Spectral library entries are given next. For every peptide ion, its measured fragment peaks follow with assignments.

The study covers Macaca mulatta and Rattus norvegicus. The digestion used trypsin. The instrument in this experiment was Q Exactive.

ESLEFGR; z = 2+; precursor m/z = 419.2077
[61.0112,20], [70.0656,225], [71.0860,129], [72.0813,151],
[74.0604,16], [84.0448,63] (imm E-18), [84.0811,147], [85.1015,73],
[86.0968,999] (imm L/I), [90.9674,25], [97.0650,46], [97.4941,39],
[101.0599,19], [102.0550,55] (a1), [105.0370,104], [108.9775,28],
[115.0749,18], [120.0806,94] (imm F), [129.1021,200], [130.0860,24],
[134.9930,176], [136.0757,17], [137.0088,219], [139.0041,16],
[139.0750,20], [147.1121,73], [149.0229,95], [153.0034,44],
[157.0837,25], [157.1339,16], [168.9810,79], [169.0853,56],
[169.1335,20], [171.0759,25], [171.0996,22], [173.1280,44],
[175.1187,127] (y1), [189.0874,24] (a2), [189.1048,107], [199.0704,20] (b2-18),
[199.0957,17], [201.1229,20], [202.1060,15], [203.0038,85],
[217.1001,20], [218.1485,21], [226.1530,20], [232.1400,76] (y2),
[243.1338,16], [244.1648,239], [266.1483,25], [269.9291,64],
[294.1400,16], [341.1815,18], [358.2083,26], [365.1613,20],
[379.2078,139] (y3), [401.2550,15], [490.2378,56] (y4-18), [505.2726,40],
[508.2506,106] (y4), [620.2991,52], [621.3234,66], [723.3091,113]
Confidence in the match: high, 99%

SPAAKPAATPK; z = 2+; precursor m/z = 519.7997
[72.0813,89], [74.0606,53] (imm T), [84.0449,145], [84.0810,668] (imm K-17),
[86.0968,168], [91.0573,57], [101.0707,135], [101.1074,63] (imm K),
[102.0553,60], [120.0803,50], [127.0866,270], [129.0657,55],
[129.1019,999] (y1-18), [130.0864,140] (y1-17), [136.0612,81], [136.0757,55],
[138.0547,59], [147.1124,481] (y1), [155.0804,257], [157.0963,281] (a2),
[167.0551,353], [169.0965,68], [175.1187,174], [185.0914,193] (b2),
[200.1384,70], [208.1074,50], [226.1171,88] (internal AAT-18), [226.1541,78] (y2-18),
[238.1180,142] (b3-18), [240.1331,82] (internal PAA), [243.1328,58], [244.1287,86] (internal AAT),
[244.1639,454] (y2), [256.1278,230] (b3), [258.1436,159], [260.1053,207],
[260.1972,284], [261.0896,227], [276.1552,83], [278.1512,73],
[281.0507,53], [299.0604,988], [327.1653,185] (b4), [344.9752,229],
[359.0262,71], [415.0384,78], [469.2730,54] (y5-18), [476.2839,69] (y10^2),
[502.2722,310], [503.3217,69], [510.7893,80] (parent-18^2), [540.3145,80],
[554.3015,77], [566.3295,79] (y6-18), [584.3380,324] (y6), [611.3221,159],
[665.3318,57], [666.3320,66], [682.3586,250], [712.4300,81] (y7),
[783.4684,87] (y8), [793.3696,60], [795.4263,53] (b9), [854.5002,153] (y9)
Confidence in the match: high, 99%

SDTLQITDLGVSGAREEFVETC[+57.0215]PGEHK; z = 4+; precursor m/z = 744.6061
[213.0864,83], [214.1540,298] (internal LQ-28), [215.1389,262] (internal TL), [217.0805,327] (internal DT),
[223.1544,242], [232.1281,73], [242.1491,360] (internal LQ), [251.1490,376],
[258.1070,131], [260.1964,73], [272.1721,75], [276.1199,70] (a3),
[284.1729,294] (y2), [286.1021,812] (b3-18), [304.1124,999] (b3), [312.1543,165] (internal DTL-18),
[326.1692,82], [330.1655,277] (internal DTL), [343.1975,169] (internal TLQ), [371.1917,228],
[387.1878,78] (internal TDLG), [389.2011,154] (a4), [399.1855,341] (b4-18), [417.1952,188] (b4),
[440.2120,79], [441.1963,190], [527.2427,160] (b5-18), [545.2552,243] (b5),
[549.2764,171] (y5-18), [567.2855,882] (y5), [611.3030,183], [696.8633,709],
[727.3163,256] (y6), [735.9549,200], [736.4661,285], [816.3967,228],
[828.3600,455] (y7), [836.3905,74] (y14-17^2), [847.7277,79], [848.0794,79],
[848.3976,209], [873.4072,85] (y15^2), [897.5556,154], [907.9073,74] (y16-18^2),
[908.4247,156], [916.9167,668] (y16^2), [939.4089,71] (y8-18), [957.4076,394] (y8),
[966.4487,160] (y17^2), [966.9520,208] (y17^2+i), [986.4604,157] (y18-17^2), [989.5005,71],
[994.9588,880] (y18^2), [1051.4954,273] (y19^2), [1056.4653,129] (y9), [1057.4860,141],
[1108.5131,173], [1109.5154,422], [1121.5520,86], [1159.5441,449] (y21^2),
[1237.7079,596], [1238.6919,170], [1256.5846,75], [1262.5990,74]
Confidence in the match: high, 99%

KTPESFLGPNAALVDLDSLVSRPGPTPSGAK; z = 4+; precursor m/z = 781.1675
[215.1385,111], [227.1029,86] (internal PE), [229.1171,58] (internal DL), [230.1492,79] (b2),
[235.1169,58], [244.1643,120], [340.1583,58] (internal GPNA), [344.9442,73],
[459.2526,241] (y5), [476.6271,79], [483.2357,64], [562.3507,74],
[571.7930,224] (b11^2), [574.2800,62], [577.3139,68] (y12^2), [633.8535,72] (y13^2),
[677.3762,446] (y14^2), [690.3436,80] (b6), [709.3788,69], [734.8920,101] (y15^2),
[735.3898,246], [749.3407,91], [757.2250,71], [769.8085,99],
[772.4788,93], [774.8141,230], [775.9741,94], [776.2253,198],
[791.4313,410] (y16^2), [803.4270,91] (b7), [811.4285,347] (y9), [848.9429,999] (y17^2),
[860.4442,205] (b8), [886.4550,86], [898.4744,593] (y18^2), [913.4520,121],
[935.3939,75], [955.0204,368] (y19^2), [967.5299,72] (y10), [990.5359,226] (y20^2),
[1032.5012,73], [1037.5449,85] (y11-17), [1054.5569,277] (y11), [1071.5469,72] (b10),
[1141.5193,72], [1142.5607,83], [1153.6235,200] (y12), [1213.6211,335] (b12),
[1326.6738,76], [1353.7181,84]
Confidence in the match: high, 99%